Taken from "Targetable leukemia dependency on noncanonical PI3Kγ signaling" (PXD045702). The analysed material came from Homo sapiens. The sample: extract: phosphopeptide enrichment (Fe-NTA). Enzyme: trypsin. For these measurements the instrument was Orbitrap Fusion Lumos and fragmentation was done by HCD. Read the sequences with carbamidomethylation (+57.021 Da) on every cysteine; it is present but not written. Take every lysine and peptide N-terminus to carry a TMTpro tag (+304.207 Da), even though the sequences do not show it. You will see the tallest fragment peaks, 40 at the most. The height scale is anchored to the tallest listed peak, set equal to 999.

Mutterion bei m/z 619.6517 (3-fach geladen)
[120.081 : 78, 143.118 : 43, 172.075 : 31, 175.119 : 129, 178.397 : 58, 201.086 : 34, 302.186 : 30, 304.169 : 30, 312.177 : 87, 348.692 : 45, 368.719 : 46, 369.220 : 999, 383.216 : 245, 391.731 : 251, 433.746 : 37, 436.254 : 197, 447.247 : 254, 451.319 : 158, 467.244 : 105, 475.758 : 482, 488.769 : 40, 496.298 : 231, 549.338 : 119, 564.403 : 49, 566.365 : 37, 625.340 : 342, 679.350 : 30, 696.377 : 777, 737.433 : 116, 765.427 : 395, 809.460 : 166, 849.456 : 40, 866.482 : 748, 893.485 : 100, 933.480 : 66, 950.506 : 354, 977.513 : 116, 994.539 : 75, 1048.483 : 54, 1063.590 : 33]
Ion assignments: 175.119 is y1 +R, 312.177 is y2 +H, 383.216 is y3 +A, 496.298 is y4 +L, 625.340 is y5 +E, 696.377 is y6 +A, 348.692 is y6(2+), 809.460 is y7 +L, 866.482 is y8 +G, 433.746 is y8(2+), 994.539 is y9 +Q, 436.254 is b1 +M, 549.338 is b2 +L, 1048.483 is b6, 304.169 is y5-18(2+), 679.350 is y6-17, 849.456 is y8-17, 977.513 is y9-17, 488.769 is y9-18(2+), 765.427 is b4-98, 893.485 is b5-98, 950.506 is b6-98, 1063.590 is b7-98, 201.086 is int. AE, 120.081 is immonium F
Interpretation: MLS(+79.97)FQGLAELAHR
How sure: firm, 99%
Precursor mass error: -0.4 ppm | Share of listed intensity explained: 62% | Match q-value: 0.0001 | Protein match: UDP-N-acetylglucosamine--peptide N-acetylglucosaminyltransferase 110 kDa subunit (OGT, O15294) | Location: 18-30 | Species: Homo sapiens | Measured neutral mass: 1855.933 Da | Residues the ladder does not order: S3-F4